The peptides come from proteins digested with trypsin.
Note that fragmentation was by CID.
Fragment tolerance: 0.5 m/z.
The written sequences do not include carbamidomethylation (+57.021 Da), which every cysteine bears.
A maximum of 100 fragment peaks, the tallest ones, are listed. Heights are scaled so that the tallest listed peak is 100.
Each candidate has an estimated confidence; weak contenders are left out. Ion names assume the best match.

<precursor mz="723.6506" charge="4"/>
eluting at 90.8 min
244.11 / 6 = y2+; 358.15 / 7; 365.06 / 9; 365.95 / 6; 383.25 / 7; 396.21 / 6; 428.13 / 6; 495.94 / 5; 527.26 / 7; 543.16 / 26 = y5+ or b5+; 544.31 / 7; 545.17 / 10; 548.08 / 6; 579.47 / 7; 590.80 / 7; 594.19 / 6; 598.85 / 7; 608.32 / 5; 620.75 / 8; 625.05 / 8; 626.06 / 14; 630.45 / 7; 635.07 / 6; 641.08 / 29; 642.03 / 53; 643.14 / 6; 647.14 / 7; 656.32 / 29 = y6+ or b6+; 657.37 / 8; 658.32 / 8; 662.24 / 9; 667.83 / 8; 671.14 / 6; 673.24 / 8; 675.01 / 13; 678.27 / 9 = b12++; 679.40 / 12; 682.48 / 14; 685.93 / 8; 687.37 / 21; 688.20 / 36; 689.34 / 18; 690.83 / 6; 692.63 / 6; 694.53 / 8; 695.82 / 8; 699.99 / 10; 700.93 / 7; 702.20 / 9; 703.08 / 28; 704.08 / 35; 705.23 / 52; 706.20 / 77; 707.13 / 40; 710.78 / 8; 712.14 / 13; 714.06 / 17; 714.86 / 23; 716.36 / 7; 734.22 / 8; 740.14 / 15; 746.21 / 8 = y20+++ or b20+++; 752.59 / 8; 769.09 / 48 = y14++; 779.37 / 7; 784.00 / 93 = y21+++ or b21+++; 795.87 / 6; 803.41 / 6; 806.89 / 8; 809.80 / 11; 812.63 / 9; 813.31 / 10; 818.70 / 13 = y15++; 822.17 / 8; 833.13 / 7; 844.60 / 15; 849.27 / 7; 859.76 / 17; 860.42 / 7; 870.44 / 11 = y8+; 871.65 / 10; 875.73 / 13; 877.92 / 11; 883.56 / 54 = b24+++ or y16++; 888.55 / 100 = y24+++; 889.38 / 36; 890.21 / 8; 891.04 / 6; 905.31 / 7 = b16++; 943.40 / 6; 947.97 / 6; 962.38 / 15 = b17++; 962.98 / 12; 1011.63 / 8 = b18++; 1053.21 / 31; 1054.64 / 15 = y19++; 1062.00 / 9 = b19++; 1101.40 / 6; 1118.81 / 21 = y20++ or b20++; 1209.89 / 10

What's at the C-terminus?
Residue: lysine (K).

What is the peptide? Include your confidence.
DLSNLIKPEDMVTSEHLVTLLSIVPK
Chance of being right: 99%

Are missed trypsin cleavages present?
None were missed.

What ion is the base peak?
The ion observed at m/z 888.55 is y24+++. It represents the last 24 residues (SNLIKPEDMVTSEHLVTLLSIVPK), charge 3+.

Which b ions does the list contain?
b12, b16, b17, b18 and b19.

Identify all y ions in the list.
y2, y8, y14, y15, y19 and y24.